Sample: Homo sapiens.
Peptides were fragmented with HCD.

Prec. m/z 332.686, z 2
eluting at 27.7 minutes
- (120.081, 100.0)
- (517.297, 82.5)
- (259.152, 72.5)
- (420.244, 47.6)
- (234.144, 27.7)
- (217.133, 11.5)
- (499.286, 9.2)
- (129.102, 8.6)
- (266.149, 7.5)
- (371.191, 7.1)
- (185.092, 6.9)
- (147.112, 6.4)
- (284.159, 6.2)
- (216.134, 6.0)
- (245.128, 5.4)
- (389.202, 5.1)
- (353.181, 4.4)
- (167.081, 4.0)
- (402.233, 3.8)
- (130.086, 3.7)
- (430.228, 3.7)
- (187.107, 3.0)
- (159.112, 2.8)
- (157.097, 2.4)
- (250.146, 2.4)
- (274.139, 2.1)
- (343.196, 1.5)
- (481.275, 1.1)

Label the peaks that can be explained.
120.081: imm(F), 129.102: y1-H2O, 130.086: y1-NH3, 147.112: y1, 157.097: int(PS-CO), 159.112: int(SV-CO), 167.081: int(PS-H2O), 185.092: int(PS), 187.107: int(SV), 216.134: y2-H2O, 217.133: a2, 234.144: y2, 245.128: b2, 250.146: y5-H2O²⁺, 259.152: y5²⁺, 266.149: int(PSV-H2O), 274.139: int(SVS), 284.159: int(PSV), 371.191: int(PSVS), 402.233: y4-H2O, 420.244: y4, 499.286: y5-H2O, 517.297: y5

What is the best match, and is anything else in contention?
{"FPSVSK": "95%"}

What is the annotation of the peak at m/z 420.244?
The identity of the m/z 420.244 peak is y4: the last 4 residues (SVSK), charge 1+.

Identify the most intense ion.
Peak m/z 120.081 -> imm(F): the immonium ion of phenylalanine.